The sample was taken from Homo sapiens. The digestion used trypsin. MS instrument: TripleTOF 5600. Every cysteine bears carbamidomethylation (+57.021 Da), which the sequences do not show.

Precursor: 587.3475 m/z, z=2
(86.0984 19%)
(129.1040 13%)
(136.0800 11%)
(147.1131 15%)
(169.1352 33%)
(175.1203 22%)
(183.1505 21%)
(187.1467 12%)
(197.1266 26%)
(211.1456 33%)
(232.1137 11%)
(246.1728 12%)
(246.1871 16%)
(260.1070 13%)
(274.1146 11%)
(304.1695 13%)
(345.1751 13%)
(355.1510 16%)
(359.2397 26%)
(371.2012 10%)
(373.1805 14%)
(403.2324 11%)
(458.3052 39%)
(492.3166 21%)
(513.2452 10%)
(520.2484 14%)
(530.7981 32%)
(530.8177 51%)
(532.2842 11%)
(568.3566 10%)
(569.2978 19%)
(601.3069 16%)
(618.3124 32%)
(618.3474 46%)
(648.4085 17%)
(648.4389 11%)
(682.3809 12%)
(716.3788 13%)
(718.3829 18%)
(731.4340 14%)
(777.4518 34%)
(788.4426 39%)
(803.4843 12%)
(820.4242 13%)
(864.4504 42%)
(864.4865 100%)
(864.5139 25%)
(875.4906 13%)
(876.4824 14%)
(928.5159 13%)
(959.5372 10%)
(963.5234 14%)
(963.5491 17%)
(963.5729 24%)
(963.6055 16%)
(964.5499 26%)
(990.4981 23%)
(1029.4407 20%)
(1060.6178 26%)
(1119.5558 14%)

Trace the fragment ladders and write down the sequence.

Precursor neutral mass is 1172.680 Da (m/z 587.3475, charge state 2+).

Reading the y ions from the C-terminus, with water plus a proton (19.018) as the start:
y1 147.1131: +128.0953 = K
y 492.3166: +345.2035 = an unread stretch
y 648.4085: +156.0919 = perhaps R, or G + V (order unknown)
y 777.4518: +129.0433 = E
y 864.4865: +87.0347 = S
y 963.5491: +99.0626 = V
y 1060.6178: +97.0687 = P
From the final y ion to the whole peptide (MH+): 113.07 = L/I

Series: b; read from: N-terminus; start: a proton (1.007):
b2 211.1456: +210.1383 = perhaps L/I + P (order unknown)
b 682.3809: +471.2353 = an unread stretch
b 928.5159: +246.1350 = perhaps F + V (order unknown)
Step from the final b ion to the whole peptide (MH+ - H2O): 227.16 = perhaps K + V (order unknown)

Given the precursor mass, the b ion at 928.5159 and the y ion at 147.1131 break bonds that are 99.07 apart: V

Result: LPVSE<156.0919><246.1350>VK, incomplete where a mass is shown. Leu and Ile weigh the same, so both are written L.

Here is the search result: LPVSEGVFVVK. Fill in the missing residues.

Gap 156.0919 -> GV (156.090)
Gap 246.1350 -> FV (246.137)
Calculated mass 1172.681 Da; observed 1172.680 Da.

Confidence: 99%
Explained peaks:
147.1131: y1
492.3166: y4
648.4085: y6
777.4518: y7
864.4865: y8
963.5491: y9
1060.6178: y10
530.7981: y10²⁺
211.1456: b2
682.3809: b7
928.5159: b9
129.1040: y1-H2O
183.1505: a2
403.2324: int GVFV
569.2978: int PVSEGV
86.0984: imm L/I